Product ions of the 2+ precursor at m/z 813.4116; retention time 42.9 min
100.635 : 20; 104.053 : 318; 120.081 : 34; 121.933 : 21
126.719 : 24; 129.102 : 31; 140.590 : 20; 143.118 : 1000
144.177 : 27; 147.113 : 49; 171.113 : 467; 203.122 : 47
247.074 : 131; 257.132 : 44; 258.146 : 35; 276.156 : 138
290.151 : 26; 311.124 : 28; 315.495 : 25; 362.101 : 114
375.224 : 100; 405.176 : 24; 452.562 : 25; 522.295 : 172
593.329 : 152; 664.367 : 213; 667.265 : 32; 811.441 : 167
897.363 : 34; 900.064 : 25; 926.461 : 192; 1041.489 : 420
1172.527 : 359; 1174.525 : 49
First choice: [+42.0106]-LKAVMDDFAAFVEK
Confidence in the match: very likely, 85%
Molecular formula: C75H116N16O22S | Calculated mass: 1624.8171 Da | Error: -5.2 ppm | Matched intensity: 91% | Taxon: Homo sapiens
Peak annotations:
- int AV-CO, 143.12
- int AV, 171.11
- y9, 1041.49
- y10, 1172.53
- imm(M), 104.05
- y6, 664.37
- y8, 926.46
- y4, 522.30
- y7, 811.44
- y5, 593.33
- y2, 276.16
- int MD, 247.07
- int MDD, 362.10
- y3, 375.22
- y1, 147.11
- y2-H2O, 258.15
- imm(F), 120.08
- y1-H2O, 129.10
- int FAA, 290.15
- int DFAA, 405.18

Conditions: Origin (species): Homo sapiens. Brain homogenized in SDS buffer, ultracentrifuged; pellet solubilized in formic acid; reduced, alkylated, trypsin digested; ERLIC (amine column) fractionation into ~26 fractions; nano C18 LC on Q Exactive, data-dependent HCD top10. These are HCD spectra.